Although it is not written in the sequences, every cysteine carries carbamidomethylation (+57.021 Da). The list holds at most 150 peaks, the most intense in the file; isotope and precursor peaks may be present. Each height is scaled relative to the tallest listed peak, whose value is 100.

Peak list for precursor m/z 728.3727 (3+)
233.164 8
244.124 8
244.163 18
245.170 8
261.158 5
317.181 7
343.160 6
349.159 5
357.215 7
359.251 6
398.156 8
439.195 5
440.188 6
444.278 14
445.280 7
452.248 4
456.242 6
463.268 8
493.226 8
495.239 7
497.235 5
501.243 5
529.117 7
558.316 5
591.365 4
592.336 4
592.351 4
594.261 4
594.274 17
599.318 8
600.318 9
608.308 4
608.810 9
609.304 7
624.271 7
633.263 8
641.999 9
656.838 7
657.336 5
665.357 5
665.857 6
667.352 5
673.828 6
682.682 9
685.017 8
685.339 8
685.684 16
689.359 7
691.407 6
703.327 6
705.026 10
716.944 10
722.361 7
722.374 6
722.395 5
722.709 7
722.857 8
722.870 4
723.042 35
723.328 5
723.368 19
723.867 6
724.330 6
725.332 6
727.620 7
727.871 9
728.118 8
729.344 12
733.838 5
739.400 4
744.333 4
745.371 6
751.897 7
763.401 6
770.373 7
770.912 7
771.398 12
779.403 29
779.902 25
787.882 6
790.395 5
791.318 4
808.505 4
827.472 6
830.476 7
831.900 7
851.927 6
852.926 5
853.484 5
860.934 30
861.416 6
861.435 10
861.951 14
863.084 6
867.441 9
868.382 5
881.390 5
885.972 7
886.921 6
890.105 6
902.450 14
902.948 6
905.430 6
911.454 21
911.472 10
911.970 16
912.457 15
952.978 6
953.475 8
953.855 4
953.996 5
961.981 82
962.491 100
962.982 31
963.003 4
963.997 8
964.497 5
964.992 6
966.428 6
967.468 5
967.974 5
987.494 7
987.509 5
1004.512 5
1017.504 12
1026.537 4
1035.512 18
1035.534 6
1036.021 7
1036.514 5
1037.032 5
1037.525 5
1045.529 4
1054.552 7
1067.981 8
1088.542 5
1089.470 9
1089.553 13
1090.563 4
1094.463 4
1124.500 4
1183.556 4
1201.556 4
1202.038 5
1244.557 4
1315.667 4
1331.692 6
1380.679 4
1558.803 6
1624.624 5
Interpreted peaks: 244.163: y2 +PK | 444.278: y4 +SL | 827.472: y7 +HVF | 987.494: y8 +C | 1088.542: y9 +T | 608.810: y10 2+ +Q | 665.357: y11 2+ +L | 722.857: y12 2+ +D | 779.403: y13 2+ +L | 860.934: y14 2+ +Y | 911.454: y15 2+ +T | 961.981: y16 2+ +T | 1035.512: y17 2+ +F | 261.158: b2 +IF | 739.400: b6 | 656.838: y11-NH3 2+ | 851.927: y14-H2O 2+ | 902.450: y15-H2O 2+ | 952.978: y16-H2O 2+ | 953.475: y16-NH3 2+ | 608.308: b5-H2O | 787.882: b13-H2O 2+ | 861.416: b14-H2O 2+ | 905.430: b15-NH3 2+ | 233.164: a2 | 722.374: precursor-H2O 3+ | 493.226: internal TYLD | 445.280: y4 13C | 657.336: y11-NH3 2+ 13C | 665.857: y11 2+ 13C | 722.709: precursor-H2O 3+ 13C | 779.902: y13 2+ 13C | 861.435: y14 2+ 13C | 902.948: y15-H2O 2+ 13C | 962.491: y16 2+ 13C | 1036.021: y17 2+ 13C | 1036.514: y17 2+ 13C2
Ranked matches: {"IFTTYLDLQTCHVFSLPK": "99%"}
Precursor error: -7.8 ppm
Backbone bonds with an ion: 13 of 17
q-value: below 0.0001
From protein: Lysophosphatidylcholine acyltransferase 2 (LPCAT2, Q7L5N7)
Position in protein: 499-516
Taxon: Homo sapiens
Measured neutral mass: 2182.096 Da
Order not shown by the fragments: H12-F14, S15-L16, P17-K18

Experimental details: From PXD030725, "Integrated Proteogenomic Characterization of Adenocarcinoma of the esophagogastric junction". The sample was taken from Homo sapiens. The sample: material: esophagogastric junction tissue. Protease: trypsin. MS/MS acquired on autoflex.